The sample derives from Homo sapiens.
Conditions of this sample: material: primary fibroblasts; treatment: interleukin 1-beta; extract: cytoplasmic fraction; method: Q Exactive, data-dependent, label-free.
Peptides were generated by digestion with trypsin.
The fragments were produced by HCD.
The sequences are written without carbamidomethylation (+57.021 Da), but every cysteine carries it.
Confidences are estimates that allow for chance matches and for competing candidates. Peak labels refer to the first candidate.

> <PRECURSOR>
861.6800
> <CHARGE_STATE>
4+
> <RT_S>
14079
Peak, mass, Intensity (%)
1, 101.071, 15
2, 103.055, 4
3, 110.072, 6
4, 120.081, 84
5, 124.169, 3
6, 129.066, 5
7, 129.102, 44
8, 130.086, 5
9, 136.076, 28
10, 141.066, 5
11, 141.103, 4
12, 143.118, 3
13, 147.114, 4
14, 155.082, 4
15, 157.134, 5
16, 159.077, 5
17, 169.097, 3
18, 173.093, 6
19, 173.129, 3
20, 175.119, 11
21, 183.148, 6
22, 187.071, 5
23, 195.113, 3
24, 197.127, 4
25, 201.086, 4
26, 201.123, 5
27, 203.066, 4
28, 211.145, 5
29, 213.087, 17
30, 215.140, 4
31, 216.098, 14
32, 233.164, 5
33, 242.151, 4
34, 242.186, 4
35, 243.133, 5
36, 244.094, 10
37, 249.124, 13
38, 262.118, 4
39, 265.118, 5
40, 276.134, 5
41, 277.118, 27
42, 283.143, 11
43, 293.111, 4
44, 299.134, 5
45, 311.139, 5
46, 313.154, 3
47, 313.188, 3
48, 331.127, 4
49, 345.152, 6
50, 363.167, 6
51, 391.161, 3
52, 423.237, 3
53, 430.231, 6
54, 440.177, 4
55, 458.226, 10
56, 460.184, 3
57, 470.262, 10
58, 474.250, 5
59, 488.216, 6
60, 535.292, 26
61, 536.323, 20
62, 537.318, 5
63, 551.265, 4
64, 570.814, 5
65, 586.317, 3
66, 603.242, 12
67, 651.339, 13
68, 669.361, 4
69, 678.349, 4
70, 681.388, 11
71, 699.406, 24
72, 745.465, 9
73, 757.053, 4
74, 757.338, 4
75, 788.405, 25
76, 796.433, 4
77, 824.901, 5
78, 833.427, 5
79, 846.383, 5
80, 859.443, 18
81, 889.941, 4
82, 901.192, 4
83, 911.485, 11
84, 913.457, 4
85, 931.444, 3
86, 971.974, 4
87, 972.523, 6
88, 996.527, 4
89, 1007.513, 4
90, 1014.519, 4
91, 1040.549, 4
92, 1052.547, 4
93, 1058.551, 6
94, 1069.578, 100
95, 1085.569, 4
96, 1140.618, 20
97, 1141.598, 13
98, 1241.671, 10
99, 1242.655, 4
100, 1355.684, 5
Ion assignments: y1 +R = 175.119, y3 +TF = 423.237, y4 +L = 536.323, y5 +D = 651.339, y6 +H = 788.405, y7 +A = 859.443, y7^2 = 430.231, y8 +L = 972.523, y9 +P = 1069.578, y9^2 = 535.292, y10 +A = 1140.618, y10^2 = 570.814, y11 +T = 1241.671, y12 +N = 1355.684, y12^2 = 678.349, y14^2 +YF = 833.427, y27^3 = 1052.547, b2 +AD = 187.071, b5 +TGL = 458.226, b6 +K = 586.317, b7 +L = 699.406, b9 +PD = 911.485, b10 +F = 1058.551, b15^2 = 824.901, b25^3 = 931.444, b27^3 +DL = 1007.513, y12-H2O^2 = 669.361, b7-H2O = 681.388, b10-H2O = 1040.549, a2 = 159.077, internal AP-CO = 141.103, internal TA-H2O = 155.082, internal AP = 169.097, internal TA = 173.093, internal SI-CO = 173.129, internal LP-CO = 183.148, internal LT-H2O = 197.127, internal SI = 201.123, internal DS = 203.066, internal LP = 211.145, internal PD = 213.087, internal LT = 215.140, internal NT = 216.098, internal LK = 242.186, internal QD = 244.094, internal TF = 249.124, internal FN = 262.118, internal FQ = 276.134, internal FE = 277.118, internal YF-CO = 283.143, internal YF = 311.139, internal QDS = 331.127, internal FNT = 363.167, internal DFQ = 391.161, internal PDFQ = 488.216, internal PDFQD = 603.242, immonium Q = 101.071, immonium H = 110.072, immonium F = 120.081, immonium Y = 136.076
Peptide: ADTGLKLPDFQDSIFEYFNTAPLAHDLTFR picked at isotope +1
How sure: 0.90
Molecular formula: C159H232N38O48
Share of listed intensity explained: 75%
Precursor neutral mass: 3442.691 Da (M+1 peak)